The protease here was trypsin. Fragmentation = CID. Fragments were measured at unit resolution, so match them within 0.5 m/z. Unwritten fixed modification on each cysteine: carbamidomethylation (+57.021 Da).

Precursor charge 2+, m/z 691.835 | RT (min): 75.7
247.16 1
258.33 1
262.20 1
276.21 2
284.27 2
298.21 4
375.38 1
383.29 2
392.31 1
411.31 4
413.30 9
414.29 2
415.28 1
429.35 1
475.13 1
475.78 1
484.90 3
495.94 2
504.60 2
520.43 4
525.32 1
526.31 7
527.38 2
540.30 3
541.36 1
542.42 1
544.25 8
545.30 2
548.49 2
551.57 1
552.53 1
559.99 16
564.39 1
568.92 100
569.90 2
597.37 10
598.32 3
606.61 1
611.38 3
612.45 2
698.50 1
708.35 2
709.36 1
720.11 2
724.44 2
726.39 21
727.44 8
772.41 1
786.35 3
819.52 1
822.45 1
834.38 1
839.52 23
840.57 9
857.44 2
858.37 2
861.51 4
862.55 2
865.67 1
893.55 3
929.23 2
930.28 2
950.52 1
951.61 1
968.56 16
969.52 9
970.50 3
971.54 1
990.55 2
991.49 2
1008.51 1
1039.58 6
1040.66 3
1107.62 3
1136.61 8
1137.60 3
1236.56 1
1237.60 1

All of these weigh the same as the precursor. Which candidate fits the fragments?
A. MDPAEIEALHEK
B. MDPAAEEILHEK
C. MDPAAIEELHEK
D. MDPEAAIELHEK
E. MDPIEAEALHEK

Selected: A, MDPAEIEALHEK. Matched b and y ions by option: 20 for A, 15 for B, 16 for C, 14 for D and 15 for E.

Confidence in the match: 99%
Matched peaks: 411.31: y7-H2O++ | 413.30: y3+ | 414.29: y3+ isotope | 484.90: y8++ | 520.43: y9++ | 544.25: b5+ | 545.30: b5+ isotope | 559.99: y10-H2O++ | 568.92: y10++ | 597.37: y5+ | 598.32: y5+ isotope | 726.39: y6+ | 727.44: y6+ isotope | 786.35: b7+ | 839.52: y7+ | 840.57: y7+ isotope | 968.56: y8+ | 969.52: y8+ isotope | 970.50: b9+ | 971.54: b9+ isotope | 1039.58: y9+ | 1040.66: y9+ isotope | 1107.62: b10+ | 1136.61: y10+ | 1137.60: y10+ isotope